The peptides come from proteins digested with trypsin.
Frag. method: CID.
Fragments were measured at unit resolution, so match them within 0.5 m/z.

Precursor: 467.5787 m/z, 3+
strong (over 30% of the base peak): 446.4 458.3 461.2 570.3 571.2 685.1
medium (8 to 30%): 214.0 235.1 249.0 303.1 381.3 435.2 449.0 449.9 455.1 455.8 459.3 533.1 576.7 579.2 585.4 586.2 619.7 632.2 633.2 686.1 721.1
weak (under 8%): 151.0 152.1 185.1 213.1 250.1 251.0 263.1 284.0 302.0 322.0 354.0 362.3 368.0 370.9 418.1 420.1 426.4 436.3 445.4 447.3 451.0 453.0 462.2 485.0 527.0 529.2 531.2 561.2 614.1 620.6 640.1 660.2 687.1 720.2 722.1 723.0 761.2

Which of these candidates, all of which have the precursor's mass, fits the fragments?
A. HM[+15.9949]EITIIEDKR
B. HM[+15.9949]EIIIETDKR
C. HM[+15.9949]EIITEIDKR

C, sequence HM[+15.9949]EIITEIDKR. b and y ions matched to peaks: 8 for A, 9 for B and 13 for C.

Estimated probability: 98%
Fragment annotation: 303.1 y2, 531.2 y4, 381.3 y6^2, 632.2 y10^2